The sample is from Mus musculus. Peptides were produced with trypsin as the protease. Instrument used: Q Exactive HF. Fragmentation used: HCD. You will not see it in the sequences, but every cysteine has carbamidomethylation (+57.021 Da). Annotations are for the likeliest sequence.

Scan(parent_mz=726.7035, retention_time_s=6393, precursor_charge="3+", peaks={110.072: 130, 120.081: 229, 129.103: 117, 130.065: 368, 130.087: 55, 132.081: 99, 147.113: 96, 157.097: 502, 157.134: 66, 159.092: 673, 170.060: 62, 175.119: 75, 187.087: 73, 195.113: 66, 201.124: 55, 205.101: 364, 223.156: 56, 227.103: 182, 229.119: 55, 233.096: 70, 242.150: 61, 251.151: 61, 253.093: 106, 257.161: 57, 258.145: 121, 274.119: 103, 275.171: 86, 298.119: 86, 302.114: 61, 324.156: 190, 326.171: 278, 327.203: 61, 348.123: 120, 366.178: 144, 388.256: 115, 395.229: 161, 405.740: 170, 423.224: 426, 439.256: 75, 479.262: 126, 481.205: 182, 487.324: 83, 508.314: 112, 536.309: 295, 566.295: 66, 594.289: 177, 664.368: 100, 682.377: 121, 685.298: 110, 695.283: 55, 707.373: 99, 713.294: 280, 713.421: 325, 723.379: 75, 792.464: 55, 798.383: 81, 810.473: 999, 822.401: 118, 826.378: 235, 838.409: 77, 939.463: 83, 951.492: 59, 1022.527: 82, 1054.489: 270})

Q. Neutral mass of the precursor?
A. In daltons, 2177.089, from (m/z − 1.00728) × 3.

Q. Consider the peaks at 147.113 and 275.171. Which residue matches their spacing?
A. Between the peaks lies a gap of 128.058, matching glutamine (Q), for which the residue mass is 128.059.

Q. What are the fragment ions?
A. 810.473 (y7); 159.092 (W immonium); 423.224 (internal-PPEV); 205.101 (a2); 713.421 (y6); 536.309 (internal-PPEVI); 713.294 (b6); 326.171 (internal-PEV); 1054.489 (b9); 826.378 (b7); 324.156 (internal-PPE); 481.205 (internal-DIDH); 227.103 (internal-PE); 405.740 (y7(2+)); 366.178 (internal-IDH); 110.072 (H immonium); 479.262 (internal-IDHI); 258.145 (y2-17); 348.123 (b3); 129.103 (y1-18); 388.256 (y3); 685.298 (a6); 253.093 (internal-DH); 274.119 (internal-DW-28); 664.368 (internal-PPEVIQ); 147.113 (y1); 275.171 (y2); 487.324 (y4); 939.463 (b8); 798.383 (a7); 439.256 (internal-PEVI); 233.096 (b2); 195.113 (internal-PP); 242.150 (internal-IQ); 302.114 (internal-DW); 251.151 (internal-HI); 257.161 (y2-18); 223.156 (internal-HI-28); 130.087 (y1-17); 792.464 (y7-18); 695.283 (b6-18); 201.124 (internal-DI-28); 229.119 (internal-DI)

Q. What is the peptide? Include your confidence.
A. TMDIDHILDWQPPEVIQK
Assignment confidence: near certain, 99%

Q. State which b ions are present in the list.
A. b2, b3, b6, b7, b8 and b9.

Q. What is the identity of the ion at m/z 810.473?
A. Ion: y7. m/z: 810.473. Corresponds to the last 7 residues (PPEVIQK), charge 1+.